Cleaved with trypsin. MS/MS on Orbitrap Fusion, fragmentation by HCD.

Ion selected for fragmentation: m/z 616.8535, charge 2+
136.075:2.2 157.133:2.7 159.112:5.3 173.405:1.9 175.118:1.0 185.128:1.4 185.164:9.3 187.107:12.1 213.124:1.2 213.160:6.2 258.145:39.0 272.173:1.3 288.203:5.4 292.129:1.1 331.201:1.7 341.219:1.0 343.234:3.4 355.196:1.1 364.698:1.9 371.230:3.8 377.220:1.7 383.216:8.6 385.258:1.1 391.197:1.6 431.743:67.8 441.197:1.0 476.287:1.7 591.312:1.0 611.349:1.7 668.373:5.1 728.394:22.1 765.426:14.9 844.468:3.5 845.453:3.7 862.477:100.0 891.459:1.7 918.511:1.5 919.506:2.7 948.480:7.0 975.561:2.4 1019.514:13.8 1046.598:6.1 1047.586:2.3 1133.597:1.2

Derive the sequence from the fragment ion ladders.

The precursor has m/z 616.8535 and charge 2+, which gives a neutral mass of 1231.692 Da.

y ions in order from the C-terminus, measured from water plus a proton (19.018):
y1 175.118: +156.100 = R
y2 272.173: +97.055 = P
y3 385.258: +113.085 = L/I
y5 611.349: +226.091 = tentatively E + P, order unknown
y6 668.373: +57.024 = G
y7 765.426: +97.053 = P
y8 862.477: +97.051 = P
y9 975.561: +113.084 = L/I
y10 1046.598: +71.037 = A
What remains between the final y ion and the whole peptide (MH+)? 186.10 = tentatively S + V, order unknown

With a proton (1.007) as the starting point, the b ladder from the N-terminus reads:
b2 187.107: +186.100 = tentatively S + V, order unknown
b3 258.145: +71.038 = A
b4 371.230: +113.085 = L/I

That gives (186.100 Da)ALPPG(226.091 Da)LPR; these steps do not settle the rest. Read L as L or I.

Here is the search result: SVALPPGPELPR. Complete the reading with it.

SV accounts for the 186.100 gap (calc. 186.100).
PE accounts for the 226.091 gap (calc. 226.095).
The peptide's calculated mass is 1231.692 Da.

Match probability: 0.99
Fragment assignments: AL-CO internal = 157.133 | a2 = 159.112 | y1 = 175.118 | AL internal = 185.128 | b2 = 187.107 | b3 = 258.145 | y2 = 272.173 | a4 = 343.234 | b4 = 371.230 | y7(2+) = 383.216 | y3 = 385.258 | y8(2+) = 431.743 | PPGPEL internal = 591.312 | y5 = 611.349 | y6 = 668.373 | y7 = 765.426 | y8-H2O = 844.468 | y8-NH3 = 845.453 | y8 = 862.477 | y9 = 975.561 | y10 = 1046.598